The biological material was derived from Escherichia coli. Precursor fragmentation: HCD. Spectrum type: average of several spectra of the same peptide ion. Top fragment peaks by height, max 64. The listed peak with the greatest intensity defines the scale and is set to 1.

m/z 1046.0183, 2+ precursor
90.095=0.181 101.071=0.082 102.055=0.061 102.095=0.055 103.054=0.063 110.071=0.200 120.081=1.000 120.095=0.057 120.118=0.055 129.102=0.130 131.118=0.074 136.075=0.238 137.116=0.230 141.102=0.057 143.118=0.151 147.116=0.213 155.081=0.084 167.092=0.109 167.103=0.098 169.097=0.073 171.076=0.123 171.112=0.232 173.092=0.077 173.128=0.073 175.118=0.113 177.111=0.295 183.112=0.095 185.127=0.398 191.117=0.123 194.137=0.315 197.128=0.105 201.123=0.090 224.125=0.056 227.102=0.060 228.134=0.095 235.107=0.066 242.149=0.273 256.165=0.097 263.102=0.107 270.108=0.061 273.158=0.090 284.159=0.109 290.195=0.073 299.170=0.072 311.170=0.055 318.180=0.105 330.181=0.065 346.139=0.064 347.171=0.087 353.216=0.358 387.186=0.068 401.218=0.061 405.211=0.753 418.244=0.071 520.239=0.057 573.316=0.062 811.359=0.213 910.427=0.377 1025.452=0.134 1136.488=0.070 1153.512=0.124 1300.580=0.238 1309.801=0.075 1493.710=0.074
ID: VAFAGLK[Carbamidomethyl]FQDVGSFDYGR[Carbamidomethyl], probability 35%; VAFAGLKFQDVGSFD[Carbamidomethyl]YGR[Carbamidomethyl], probability 10%; VAFAGLKFQD[Carbamidomethyl]VGSFDYGR[Carbamidomethyl], probability 10%; GLETPLRPPVHEMDNETR, probability 10%
Annotation for the leading candidate: 171.112 [b2], 318.180 [b3], 143.118 [a2], 290.195 [a3], 101.071 [immonium Q], 120.081 [immonium F], 136.075 [immonium Y]